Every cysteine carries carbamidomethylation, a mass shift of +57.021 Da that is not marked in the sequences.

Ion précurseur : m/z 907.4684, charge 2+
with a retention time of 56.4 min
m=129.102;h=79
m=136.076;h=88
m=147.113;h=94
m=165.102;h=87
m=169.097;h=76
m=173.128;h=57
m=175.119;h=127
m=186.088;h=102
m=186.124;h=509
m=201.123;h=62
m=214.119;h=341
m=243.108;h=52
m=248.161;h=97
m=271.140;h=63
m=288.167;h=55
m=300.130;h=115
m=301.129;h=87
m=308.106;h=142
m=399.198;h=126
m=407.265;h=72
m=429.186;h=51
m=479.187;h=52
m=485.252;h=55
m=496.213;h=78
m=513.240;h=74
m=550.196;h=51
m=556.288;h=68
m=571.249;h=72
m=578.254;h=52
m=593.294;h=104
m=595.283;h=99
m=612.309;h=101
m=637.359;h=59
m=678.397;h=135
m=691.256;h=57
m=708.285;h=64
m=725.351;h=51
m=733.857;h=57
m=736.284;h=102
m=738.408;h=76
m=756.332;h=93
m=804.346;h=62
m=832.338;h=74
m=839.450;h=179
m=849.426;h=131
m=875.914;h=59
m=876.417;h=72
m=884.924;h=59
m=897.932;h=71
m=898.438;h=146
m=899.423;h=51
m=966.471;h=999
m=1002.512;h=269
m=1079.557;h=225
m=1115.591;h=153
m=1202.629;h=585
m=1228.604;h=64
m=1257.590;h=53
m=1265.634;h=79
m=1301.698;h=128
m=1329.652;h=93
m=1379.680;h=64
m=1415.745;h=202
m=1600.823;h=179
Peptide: NVGQNVSLYTTTEFLK, 0.99
Chemical formula: C81H128N20O27
Precursor error: -1.9 ppm
Intensity explained: 49%
Bond coverage: 12 of 15
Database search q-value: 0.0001
Taxon: Psylliodes chrysocephalus
Order not fixed by the main ion series: N1-V2, T12-E13, F14-L15
Marked peaks: 1202.629 y10; 186.124 a2; 214.119 b2; 1002.512 y8; 1415.745 y12; 1600.823 y14; 839.450 y7; 1115.591 y9; 1301.698 y11; 399.198 b4; 300.130 GQN internal; 186.088 GQ internal; 612.309 b6; 595.283 b6-17; 147.113 y1; 136.076 Imm-Y; 129.102 y1-18; 496.213 b5-17; 738.408 y6; 513.240 b5; 407.265 y3; 271.140 b3; 201.123 SL internal; 637.359 y5; 173.128 SL-28 internal; 243.108 QN internal

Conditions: The biological source of the sample is Psylliodes chrysocephalus. Sample details: material: whole body, adult females (pool of 4). Cleavage enzyme: trypsin. Fragment spectra were generated by HCD and measured on Q Exactive.